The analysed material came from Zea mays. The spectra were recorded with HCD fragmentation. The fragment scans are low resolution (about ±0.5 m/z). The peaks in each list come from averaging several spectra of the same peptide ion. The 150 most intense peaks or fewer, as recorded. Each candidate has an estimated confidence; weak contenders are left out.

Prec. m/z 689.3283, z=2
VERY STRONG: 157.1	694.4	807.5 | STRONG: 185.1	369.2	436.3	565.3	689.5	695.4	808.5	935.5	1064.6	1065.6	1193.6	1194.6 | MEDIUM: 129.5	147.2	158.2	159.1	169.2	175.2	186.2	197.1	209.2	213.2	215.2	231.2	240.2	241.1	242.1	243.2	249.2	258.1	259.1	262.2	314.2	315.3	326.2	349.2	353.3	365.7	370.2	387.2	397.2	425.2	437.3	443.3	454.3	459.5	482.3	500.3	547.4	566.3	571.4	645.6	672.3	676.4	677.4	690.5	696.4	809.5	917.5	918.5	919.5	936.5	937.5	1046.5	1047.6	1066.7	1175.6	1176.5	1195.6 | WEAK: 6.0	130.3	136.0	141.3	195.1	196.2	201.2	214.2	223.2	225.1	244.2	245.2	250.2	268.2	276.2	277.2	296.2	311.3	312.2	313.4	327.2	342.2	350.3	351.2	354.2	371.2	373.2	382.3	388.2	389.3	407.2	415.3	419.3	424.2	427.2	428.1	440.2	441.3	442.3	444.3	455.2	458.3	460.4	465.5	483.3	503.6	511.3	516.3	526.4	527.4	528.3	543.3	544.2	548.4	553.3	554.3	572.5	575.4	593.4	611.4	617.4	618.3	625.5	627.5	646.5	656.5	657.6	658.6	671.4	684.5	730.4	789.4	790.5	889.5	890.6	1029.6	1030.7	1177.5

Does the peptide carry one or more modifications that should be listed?
None.

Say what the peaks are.
157.1 -> a2 or y1-18, 175.2 -> y1, 185.1 -> b2, 245.2 -> y2-17, 262.2 -> y2, 296.2 -> b3-18, 314.2 -> b3, 349.2 -> y3, 350.3 -> y3 M+1, 415.3 -> a4, 425.2 -> b4-18, 436.3 -> y4, 437.3 -> y4 M+1, 443.3 -> b4, 459.5 -> y8-18(2+), 543.3 -> a5, 553.3 -> b5-18, 554.3 -> b5-17, 565.3 -> y5, 566.3 -> y5 M+1, 571.4 -> b5, 676.4 -> y6-18, 684.5 -> b6, 694.4 -> y6, 695.4 -> y6 M+1, 789.4 -> y7-18, 807.5 -> y7, 917.5 -> y8-18, 918.5 -> y8-17, 919.5 -> y8-17 M+1, 935.5 -> y8, 936.5 -> y8 M+1, 1029.6 -> b9, 1030.7 -> b9 M+1, 1046.5 -> y9-18, 1047.6 -> y9-17, 1064.6 -> y9, 1176.5 -> y10-17, 1177.5 -> y10-17 M+1, 1193.6 -> y10, 1194.6 -> y10 M+1

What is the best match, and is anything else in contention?
1. ALEEQIEESSSR [almost certain]